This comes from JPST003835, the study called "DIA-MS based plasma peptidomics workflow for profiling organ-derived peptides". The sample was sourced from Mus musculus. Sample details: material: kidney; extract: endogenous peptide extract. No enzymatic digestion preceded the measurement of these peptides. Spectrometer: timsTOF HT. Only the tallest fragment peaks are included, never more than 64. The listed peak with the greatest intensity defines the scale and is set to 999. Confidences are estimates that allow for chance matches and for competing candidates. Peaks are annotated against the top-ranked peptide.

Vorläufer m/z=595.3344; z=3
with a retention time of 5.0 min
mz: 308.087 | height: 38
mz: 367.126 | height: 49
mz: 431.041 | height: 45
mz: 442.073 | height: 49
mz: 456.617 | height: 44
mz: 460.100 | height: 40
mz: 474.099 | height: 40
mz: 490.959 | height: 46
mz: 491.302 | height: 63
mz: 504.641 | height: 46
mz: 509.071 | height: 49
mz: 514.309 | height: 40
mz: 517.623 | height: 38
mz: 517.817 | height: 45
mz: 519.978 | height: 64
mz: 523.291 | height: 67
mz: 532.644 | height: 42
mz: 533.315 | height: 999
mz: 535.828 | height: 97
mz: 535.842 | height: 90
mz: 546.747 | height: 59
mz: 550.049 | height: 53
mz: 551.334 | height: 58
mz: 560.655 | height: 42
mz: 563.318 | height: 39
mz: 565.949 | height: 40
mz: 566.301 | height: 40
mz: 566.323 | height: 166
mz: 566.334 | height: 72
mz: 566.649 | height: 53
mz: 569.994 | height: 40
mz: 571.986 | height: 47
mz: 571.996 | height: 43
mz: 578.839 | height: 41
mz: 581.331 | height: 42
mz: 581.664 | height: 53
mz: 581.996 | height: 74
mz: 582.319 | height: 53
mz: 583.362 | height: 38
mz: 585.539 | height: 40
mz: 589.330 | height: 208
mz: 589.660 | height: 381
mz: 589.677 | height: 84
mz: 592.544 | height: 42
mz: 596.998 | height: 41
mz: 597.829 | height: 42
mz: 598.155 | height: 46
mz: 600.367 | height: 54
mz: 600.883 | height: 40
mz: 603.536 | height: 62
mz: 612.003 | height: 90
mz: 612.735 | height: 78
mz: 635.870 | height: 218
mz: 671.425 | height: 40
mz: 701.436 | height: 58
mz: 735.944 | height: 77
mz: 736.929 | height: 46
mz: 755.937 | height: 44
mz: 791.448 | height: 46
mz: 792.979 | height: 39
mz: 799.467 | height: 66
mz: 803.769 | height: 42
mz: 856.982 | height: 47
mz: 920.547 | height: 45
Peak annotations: 535.828 -> y9²⁺; 635.870 -> y11²⁺; 514.309 -> y14³⁺; 799.467 -> y15²⁺; 533.315 -> y15³⁺; 856.982 -> y16²⁺; 589.330 -> precursor-H2O³⁺; 589.660 -> precursor-NH3³⁺
Sequence: ADGAAKAEPKRRSARLS
ID confidence: 0.90
Runners-up: n/a
PTMs: none
Monoisotopic mass: 1782.9813 Da
Mass error: +0.1 ppm
Species: Mus musculus
Observed mass: 1782.981 Da
Residues whose order the peaks leave open: A4-K6, A7-E8, P9-S17